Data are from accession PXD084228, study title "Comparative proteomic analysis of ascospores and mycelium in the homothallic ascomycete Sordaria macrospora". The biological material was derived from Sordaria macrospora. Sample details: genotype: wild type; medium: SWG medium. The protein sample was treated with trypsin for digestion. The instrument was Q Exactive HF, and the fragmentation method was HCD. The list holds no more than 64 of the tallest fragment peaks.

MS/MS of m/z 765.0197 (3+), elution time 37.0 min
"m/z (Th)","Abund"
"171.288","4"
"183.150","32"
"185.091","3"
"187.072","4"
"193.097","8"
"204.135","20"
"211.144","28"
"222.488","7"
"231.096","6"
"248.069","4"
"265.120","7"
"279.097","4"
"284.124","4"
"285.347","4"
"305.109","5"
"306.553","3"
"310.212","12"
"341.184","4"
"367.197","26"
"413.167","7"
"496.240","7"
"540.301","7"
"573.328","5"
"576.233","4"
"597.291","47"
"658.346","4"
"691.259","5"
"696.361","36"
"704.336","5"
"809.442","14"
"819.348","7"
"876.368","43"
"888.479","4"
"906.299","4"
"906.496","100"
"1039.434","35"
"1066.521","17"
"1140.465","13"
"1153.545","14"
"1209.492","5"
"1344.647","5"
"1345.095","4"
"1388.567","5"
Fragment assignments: 204.14 is y2, 367.20 is y3, 496.24 is y4, 597.29 is y5, 696.36 is y6, 809.44 is y7, 906.50 is y8, 1066.52 is y9, 1153.55 is y10, 341.18 is b3, 704.34 is b6, 819.35 is b7, 876.37 is b8, 1039.43 is b9, 1140.47 is b10, 888.48 is y8-H2O, 1209.49 is b11-H2O, 183.15 is internal-PL-CO, 187.07 is internal-DA, 211.14 is internal-PL, 231.10 is internal-TE, 248.07 is internal-SC[+57.0215], 265.12 is internal-YT, 279.10 is internal-YD, 284.12 is internal-PDA, 310.21 is internal-PLV, 413.17 is internal-PDAE, 540.30 is internal-PLVTE, 576.23 is internal-PDAEY, 691.26 is internal-PDAEYD
Likeliest peptide: KPDAEYDGYTSC[+57.0215]PLVTEYGK, 0.99
Formula: C101H149N23O36S
Mass error: +5.1 ppm
Backbone bonds with an ion: 14 of 19
Precursor neutral mass: 2292.037 Da